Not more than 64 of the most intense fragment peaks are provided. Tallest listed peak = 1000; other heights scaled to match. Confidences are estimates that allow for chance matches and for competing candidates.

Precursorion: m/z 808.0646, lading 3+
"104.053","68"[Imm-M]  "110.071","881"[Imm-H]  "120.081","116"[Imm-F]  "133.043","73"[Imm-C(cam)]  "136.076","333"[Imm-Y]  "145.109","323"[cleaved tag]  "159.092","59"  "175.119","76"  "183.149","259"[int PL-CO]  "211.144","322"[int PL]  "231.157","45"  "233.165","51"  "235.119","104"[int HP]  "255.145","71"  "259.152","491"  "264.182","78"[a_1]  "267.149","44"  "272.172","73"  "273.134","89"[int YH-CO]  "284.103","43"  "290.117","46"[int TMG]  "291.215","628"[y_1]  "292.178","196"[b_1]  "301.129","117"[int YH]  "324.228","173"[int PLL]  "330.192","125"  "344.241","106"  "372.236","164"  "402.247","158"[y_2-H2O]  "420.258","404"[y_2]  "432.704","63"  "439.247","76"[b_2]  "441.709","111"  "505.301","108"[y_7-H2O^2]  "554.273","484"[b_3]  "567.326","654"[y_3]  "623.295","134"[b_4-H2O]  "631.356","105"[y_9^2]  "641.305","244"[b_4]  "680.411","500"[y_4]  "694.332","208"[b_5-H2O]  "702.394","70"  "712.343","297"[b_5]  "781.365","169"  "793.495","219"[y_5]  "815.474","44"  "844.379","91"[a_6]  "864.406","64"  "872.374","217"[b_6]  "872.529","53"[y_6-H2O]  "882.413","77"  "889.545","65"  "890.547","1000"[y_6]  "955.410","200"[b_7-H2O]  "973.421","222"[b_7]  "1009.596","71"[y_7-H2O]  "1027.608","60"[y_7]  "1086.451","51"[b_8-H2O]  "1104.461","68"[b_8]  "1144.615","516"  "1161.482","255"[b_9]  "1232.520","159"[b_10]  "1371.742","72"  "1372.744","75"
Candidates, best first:
- [+144.1021]-FFDSAC[+57.0215]TMGAYHPLLFEK[+144.1021], probability 0.99
Formula: C107[13C]6H164N24[15N]2O29S2
Theoretical neutral mass: 2421.1741 Da
Precursor mass error: -0.9 ppm
Intensity explained: 79%
Bonds covered: 17 of 17
Source protein: Beta-galactoside alpha-2,6-sialyltransferase 1 (St6gal1, Q64685)
Taxon: Mus musculus

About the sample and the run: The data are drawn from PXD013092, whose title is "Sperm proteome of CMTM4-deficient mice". Sample source (organism): Mus musculus. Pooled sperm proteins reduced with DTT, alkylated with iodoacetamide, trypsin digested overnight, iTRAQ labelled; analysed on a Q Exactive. Proteins were cut into peptides with trypsin. Instrument for these spectra: Q Exactive.